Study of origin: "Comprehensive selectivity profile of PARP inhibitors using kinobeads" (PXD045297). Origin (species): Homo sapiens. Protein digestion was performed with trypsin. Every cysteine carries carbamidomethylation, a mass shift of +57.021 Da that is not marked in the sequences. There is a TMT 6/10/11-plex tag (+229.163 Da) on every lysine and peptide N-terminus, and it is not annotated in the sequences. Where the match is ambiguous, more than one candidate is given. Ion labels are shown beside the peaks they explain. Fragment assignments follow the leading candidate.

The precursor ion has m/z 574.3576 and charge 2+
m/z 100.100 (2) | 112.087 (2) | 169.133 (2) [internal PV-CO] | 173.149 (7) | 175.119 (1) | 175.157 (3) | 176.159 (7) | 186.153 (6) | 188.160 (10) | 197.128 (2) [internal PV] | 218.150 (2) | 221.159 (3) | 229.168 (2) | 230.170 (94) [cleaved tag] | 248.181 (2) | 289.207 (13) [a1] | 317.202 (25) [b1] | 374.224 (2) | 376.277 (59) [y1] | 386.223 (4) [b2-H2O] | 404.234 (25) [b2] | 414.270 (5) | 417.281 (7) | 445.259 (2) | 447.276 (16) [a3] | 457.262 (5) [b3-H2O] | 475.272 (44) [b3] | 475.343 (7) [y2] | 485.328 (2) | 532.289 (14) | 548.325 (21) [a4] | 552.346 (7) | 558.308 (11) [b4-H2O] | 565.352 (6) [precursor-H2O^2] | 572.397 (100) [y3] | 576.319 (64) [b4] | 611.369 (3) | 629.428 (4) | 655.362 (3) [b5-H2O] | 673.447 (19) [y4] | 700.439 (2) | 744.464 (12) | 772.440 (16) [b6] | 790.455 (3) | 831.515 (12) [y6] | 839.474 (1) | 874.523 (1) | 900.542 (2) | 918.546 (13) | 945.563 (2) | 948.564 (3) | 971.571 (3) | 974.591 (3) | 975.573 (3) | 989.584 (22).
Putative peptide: SSATPVK (confidence 0.99)
Mass error: -0.7 ppm
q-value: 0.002
From protein: BMP-2-inducible protein kinase (BMP2K, Q9NSY1)
Position in protein: 391-397
Protein's organism: Homo sapiens
Observed mass: 1146.701 Da
Specificity: one end was not made by the enzyme